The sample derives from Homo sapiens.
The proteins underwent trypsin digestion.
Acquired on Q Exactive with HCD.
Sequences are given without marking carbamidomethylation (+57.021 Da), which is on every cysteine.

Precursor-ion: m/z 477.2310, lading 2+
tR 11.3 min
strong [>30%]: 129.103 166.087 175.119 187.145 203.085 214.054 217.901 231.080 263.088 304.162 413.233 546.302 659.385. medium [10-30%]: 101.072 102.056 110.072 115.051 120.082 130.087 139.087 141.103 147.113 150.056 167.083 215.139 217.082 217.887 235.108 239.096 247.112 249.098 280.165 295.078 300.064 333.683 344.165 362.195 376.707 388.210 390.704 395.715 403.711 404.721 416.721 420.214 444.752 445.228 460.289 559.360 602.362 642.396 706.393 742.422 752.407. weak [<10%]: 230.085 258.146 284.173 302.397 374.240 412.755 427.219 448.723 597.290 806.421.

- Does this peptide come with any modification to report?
  Yes. To report: oxidation on M1 and oxidation on M2.

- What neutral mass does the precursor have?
  Take the m/z, subtract 1.00728, multiply what remains by 2, and you get 952.447 Da.

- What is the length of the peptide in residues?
  7 residues in total.

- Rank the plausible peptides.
  M[Oxidation]M[Oxidation]VQKER
Certainty: 95%
Other possibilities: none close

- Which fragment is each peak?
  101.072 -> imm. Q; 102.056 -> imm. E; 175.119 -> y1; 231.080 -> b2-CH4SO; 295.078 -> b2; 304.162 -> y2; 403.711 -> y6^2; 659.385 -> y5; 742.422 -> y6-CH4SO; 806.421 -> y6

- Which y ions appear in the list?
  y1, y2, y5 and y6.

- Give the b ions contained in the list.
  b2.

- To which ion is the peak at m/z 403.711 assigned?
  m/z 403.711 corresponds to y6^2, i.e. the last 6 residues (MVQKER), charge 2+.

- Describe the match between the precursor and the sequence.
  +0.4 ppm, based on a calculated m/z of 477.2308.